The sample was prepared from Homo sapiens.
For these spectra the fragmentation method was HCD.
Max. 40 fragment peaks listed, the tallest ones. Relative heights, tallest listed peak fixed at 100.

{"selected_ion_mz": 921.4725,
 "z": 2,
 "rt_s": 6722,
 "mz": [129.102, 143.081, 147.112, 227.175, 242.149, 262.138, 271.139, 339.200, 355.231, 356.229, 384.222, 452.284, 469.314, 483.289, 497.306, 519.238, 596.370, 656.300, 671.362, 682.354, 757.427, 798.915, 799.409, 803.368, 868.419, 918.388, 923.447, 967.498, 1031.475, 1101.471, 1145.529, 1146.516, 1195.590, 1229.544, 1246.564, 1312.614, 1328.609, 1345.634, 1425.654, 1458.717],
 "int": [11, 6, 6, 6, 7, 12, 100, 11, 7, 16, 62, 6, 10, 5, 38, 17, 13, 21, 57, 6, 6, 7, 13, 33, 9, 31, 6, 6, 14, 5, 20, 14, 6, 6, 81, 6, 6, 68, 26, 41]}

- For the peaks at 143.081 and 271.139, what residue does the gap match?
  Difference 128.058, in line with glutamine (Q) (residue mass 128.059).

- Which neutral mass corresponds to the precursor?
  The expression (m/z − 1.00728) × 2 evaluates to 1840.930 Da.

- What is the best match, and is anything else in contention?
  AAQILVTNLDFHDEQK (0.99)

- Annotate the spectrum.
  {"129.102": "y1-18", "143.081": "b2", "147.112": "y1", "227.175": "internal-IL", "242.149": "internal-QI", "271.139": "b3", "355.231": "internal-QIL", "356.229": "a4", "384.222": "b4", "469.314": "a5", "497.306": "b5", "519.238": "y4", "596.370": "b6", "656.300": "y5", "803.368": "y6", "918.388": "y7", "1031.475": "y8", "1229.544": "y10-17", "1246.564": "y10", "1328.609": "y11-17", "1345.634": "y11", "1458.717": "y12"}

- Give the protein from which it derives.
  Delta-1-pyrroline-5-carboxylate synthase (ALDH18A1, P54886), residues 184 to 199.

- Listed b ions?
  b2, b3, b4, b5 and b6.